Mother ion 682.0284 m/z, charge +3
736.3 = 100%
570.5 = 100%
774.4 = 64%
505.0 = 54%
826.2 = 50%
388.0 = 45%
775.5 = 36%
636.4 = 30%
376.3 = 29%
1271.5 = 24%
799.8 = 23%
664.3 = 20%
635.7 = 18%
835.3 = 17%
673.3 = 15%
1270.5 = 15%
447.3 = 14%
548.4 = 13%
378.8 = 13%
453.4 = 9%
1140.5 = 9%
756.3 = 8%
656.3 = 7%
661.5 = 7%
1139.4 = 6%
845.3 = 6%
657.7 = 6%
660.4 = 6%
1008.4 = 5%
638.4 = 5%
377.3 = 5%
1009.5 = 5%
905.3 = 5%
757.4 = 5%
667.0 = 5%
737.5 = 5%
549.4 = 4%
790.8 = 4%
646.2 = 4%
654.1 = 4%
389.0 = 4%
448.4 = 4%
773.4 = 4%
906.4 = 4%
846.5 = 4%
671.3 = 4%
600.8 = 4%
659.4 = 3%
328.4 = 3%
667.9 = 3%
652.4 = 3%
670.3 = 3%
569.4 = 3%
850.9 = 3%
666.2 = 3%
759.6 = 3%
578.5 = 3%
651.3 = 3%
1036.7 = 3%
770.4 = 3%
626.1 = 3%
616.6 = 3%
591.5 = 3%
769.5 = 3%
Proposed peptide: [TMT6plex]-TQC[Carbamidomethyl]ILYMMPETAK[TMT6plex] (99%)
Molecular formula: C84[13C]8H152N18[15N]2O25S3
Precursor mass error: +1.2 ppm
Intensity explained: 53%
Backbone bonds with an ion: 6 of 12
Source protein: Glycine N-acyltransferase-like protein (Gm4952, Q5FW57)
Observed mass: 2043.063 Da
Residues whose order the peaks leave open: T1-Y6, P9-E10
Fragment matches: y1 (376.3), y2 (447.3), y3 (548.4), y5 (774.4), y5++ (388.0), y6++ (453.4), b6 (1008.4), b6++ (505.0), b7 (1139.4), b7++ (570.5), b8 (1270.5), b8++ (635.7), b11++ (799.8), b12++ (835.3), y4-H2O (659.4), y1 M+1 (377.3), y2 M+1 (448.4), y3 M+1 (549.4), y5 M+1 (775.5)

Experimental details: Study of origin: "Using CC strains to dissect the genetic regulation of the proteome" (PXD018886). This one is from Mus musculus. Liver lysed in urea/EPPS, reduced, alkylated, Lys-C/trypsin digested, TMT11plex labelled with pooled reference channel, basic pH reversed-phase fractionation (12 of 24 fractions), nanoLC on Accucore C18, Orbitrap Fusion Lumos SPS-MS3. Protein cleavage by trypsin. MS instrument: Orbitrap Fusion Lumos | fragmentation: CID. MS2 resolution: low (0.5 m/z tolerance).